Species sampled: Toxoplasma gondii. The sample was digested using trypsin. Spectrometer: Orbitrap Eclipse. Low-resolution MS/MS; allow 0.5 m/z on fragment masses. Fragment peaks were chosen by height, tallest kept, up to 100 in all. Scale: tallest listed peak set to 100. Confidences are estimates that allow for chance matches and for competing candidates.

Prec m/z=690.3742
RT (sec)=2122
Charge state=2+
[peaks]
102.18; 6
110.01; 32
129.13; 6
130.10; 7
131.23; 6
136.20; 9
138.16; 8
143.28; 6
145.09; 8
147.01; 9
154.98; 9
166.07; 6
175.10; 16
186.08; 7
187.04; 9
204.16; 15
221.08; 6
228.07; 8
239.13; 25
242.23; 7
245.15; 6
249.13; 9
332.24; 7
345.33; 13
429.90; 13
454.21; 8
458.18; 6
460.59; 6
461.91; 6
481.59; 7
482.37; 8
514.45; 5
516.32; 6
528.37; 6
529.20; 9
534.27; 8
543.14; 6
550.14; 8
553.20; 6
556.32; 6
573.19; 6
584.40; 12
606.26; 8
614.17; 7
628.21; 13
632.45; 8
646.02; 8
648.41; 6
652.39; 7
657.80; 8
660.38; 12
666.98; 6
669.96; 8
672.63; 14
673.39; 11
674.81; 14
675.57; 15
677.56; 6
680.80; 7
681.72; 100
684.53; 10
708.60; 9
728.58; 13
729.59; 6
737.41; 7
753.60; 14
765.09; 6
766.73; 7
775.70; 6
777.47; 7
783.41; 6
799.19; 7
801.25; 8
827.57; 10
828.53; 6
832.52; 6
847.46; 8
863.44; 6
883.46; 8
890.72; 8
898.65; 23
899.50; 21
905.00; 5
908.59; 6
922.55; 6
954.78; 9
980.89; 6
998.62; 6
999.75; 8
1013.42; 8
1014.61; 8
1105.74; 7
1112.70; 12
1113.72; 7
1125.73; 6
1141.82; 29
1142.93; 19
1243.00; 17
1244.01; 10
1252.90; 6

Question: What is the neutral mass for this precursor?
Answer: That works out to 1378.734 Da: (m/z − 1.00728) × 2.

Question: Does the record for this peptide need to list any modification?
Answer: Negative.

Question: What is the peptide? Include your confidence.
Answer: HTQDAVNGVLLGR
Confidence in the match: 0.99
Not ruled out: none

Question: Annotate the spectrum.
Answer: y1 175.10, y3 345.33, y7 728.58, y8 827.57, y9 898.65, y11 1141.82, y12 1243.00, b2 239.13, b4 482.37, b5 553.20, b6 652.39, b9 922.55, b2-H2O 221.08, a4 454.21, p-H2O^2 681.72, y7 isotope 729.59, y8 isotope 828.53, y11 isotope 1142.93, y12 isotope 1244.01

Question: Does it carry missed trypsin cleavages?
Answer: It has none.